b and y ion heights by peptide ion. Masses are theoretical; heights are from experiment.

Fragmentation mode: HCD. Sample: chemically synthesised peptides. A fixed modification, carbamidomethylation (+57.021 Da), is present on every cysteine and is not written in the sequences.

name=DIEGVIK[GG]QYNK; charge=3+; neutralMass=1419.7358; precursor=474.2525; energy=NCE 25
m/z (Th) | height | assignment
147.113 | 24.0 | y1
229.118 | 73.0 | b2
261.156 | 59.0 | y2
358.161 | 8.0 | b3
397.711 | 26.0 | y5(2+)
415.182 | 10.0 | b4
424.219 | 23.0 | y3
454.253 | 63.0 | y6(2+)
503.788 | 17.0 | y7(2+)
514.251 | 13.0 | b5
532.298 | 48.0 | y8(2+)
552.278 | 57.0 | y4
596.820 | 100.0 | y9(2+)
653.362 | 7.0 | y10(2+)
794.416 | 88.0 | y5
907.500 | 50.0 | y6
//

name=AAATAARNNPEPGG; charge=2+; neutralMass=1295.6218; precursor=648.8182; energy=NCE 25
m/z (Th) | height | assignment
143.081 | 2.0 | b2
214.119 | 5.0 | b3
230.114 | 97.0 | y3
315.166 | 4.0 | b4
386.203 | 2.0 | b5
421.217 | 6.0 | b9(2+)
456.209 | 6.0 | y5
469.744 | 4.0 | b10(2+)
534.265 | 5.0 | b11(2+)
582.791 | 3.0 | b12(2+)
840.396 | 4.0 | y8
841.427 | 17.0 | b9
911.433 | 7.0 | y9
982.470 | 4.0 | y10
1067.523 | 100.0 | b11
1083.518 | 3.0 | y11
//

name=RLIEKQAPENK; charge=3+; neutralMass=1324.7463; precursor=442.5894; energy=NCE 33
m/z (Th) | height | assignment
147.113 | 17.0 | y1
244.129 | 38.0 | y4(2+)
261.156 | 61.0 | y2
270.192 | 16.0 | b2
279.648 | 1.0 | y5(2+)
320.711 | 4.0 | b5(2+)
383.277 | 47.0 | b3
384.740 | 34.0 | b6(2+)
390.198 | 11.0 | y3
407.725 | 2.0 | y7(2+)
420.259 | 24.0 | b7(2+)
468.785 | 4.0 | b8(2+)
487.251 | 94.0 | y4
512.319 | 100.0 | b4
533.306 | 6.0 | b9(2+)
558.288 | 47.0 | y5
590.328 | 3.0 | b10(2+)
640.414 | 68.0 | b5
686.347 | 7.0 | y6
768.473 | 8.0 | b6
814.442 | 2.0 | y7
839.510 | 9.0 | b7
//